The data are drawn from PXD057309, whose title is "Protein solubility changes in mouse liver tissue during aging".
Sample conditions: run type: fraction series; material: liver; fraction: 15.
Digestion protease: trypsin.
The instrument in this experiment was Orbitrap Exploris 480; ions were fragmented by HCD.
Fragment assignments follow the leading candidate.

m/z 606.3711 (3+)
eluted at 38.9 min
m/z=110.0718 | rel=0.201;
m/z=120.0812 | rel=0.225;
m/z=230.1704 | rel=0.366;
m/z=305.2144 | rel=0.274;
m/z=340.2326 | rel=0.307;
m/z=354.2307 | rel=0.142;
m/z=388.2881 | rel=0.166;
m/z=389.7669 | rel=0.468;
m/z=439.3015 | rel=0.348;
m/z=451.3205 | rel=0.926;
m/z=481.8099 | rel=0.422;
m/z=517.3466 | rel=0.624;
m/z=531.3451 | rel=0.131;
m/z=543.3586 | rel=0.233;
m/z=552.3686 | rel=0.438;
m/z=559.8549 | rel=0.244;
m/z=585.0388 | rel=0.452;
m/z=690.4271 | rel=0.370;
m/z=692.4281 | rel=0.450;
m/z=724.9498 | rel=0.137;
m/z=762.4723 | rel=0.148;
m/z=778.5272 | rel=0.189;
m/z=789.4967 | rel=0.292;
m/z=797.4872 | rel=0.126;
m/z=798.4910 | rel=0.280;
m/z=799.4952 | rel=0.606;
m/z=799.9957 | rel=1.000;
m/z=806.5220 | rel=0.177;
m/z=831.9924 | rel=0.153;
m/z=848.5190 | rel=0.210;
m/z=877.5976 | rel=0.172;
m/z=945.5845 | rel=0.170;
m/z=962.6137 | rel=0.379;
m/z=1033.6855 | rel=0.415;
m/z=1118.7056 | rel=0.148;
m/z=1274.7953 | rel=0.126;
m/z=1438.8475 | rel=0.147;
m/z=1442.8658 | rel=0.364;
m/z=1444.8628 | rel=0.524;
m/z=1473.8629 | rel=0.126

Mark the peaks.
451.3205: y1+ | 552.3686: y2+ | 354.2307: b3++ | 806.5220: b4+ | 962.6137: b6+ | 481.8099: b6++ | 531.3451: b7++ | 1118.7056: b8+ | 559.8549: b8++ | 692.4281: y4-CH4SO+ | 848.5190: y6-CH4SO+ | 543.3586: b2-NH3+ | 690.4271: b3-NH3+ | 789.4967: b4-NH3+ | 945.5845: b6-NH3+ | 778.5272: a4+ | 585.0388: prec-CH4SO+++ | 120.0812: Imm-F | 305.2144: cleaved tag

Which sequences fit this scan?
1. (tmtpro)-RVFVVGVGM(ox)TK(tmtpro) (99%)